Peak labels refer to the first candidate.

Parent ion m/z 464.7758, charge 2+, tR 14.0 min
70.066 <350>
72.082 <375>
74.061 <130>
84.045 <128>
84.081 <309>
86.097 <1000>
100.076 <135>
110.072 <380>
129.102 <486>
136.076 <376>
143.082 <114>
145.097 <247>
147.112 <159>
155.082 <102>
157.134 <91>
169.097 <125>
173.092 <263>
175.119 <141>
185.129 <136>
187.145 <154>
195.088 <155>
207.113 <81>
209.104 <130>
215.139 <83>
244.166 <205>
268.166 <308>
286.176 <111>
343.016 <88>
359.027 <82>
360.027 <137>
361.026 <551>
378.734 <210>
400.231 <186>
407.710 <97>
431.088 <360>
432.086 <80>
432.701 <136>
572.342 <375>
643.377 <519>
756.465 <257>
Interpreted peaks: 70.066 = imm(P), 74.061 = imm(T), 84.045 = imm(E-H2O), 84.081 = imm(K-NH3), 86.097 = imm(L/I), 129.102 = y1-H2O, 143.082 = int AA, 145.097 = a2, 147.112 = y1, 155.082 = b2-H2O, 157.134 = int LA-CO, 173.092 = b2, 185.129 = int LA, 187.145 = int TL-CO, 215.139 = int TL, 244.166 = y2, 268.166 = b3-H2O, 286.176 = b3, 378.734 = y7++, 572.342 = y5, 643.377 = y6, 756.465 = y7
Possible identities: {"ATLAAEKPK": "99%"}
PTMs: none; Calculated monoisotopic mass: 927.5389 Da; Precursor error: -2.0 ppm; Bond coverage: 5 of 8; Source protein: Transketolase (tkt, A0A3G8M8T4); Residues: 350-358; Measured neutral mass: 927.537 Da; Order not shown by the fragments: A1-T2, A5-K7

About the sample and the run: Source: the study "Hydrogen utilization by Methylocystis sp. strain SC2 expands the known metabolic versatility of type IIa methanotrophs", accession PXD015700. In terms of species, the sample is from Methylocystis hydrogenophila. The sample: strain: SC2; material: cells. Digestion was done with trypsin. MS used: Q Exactive.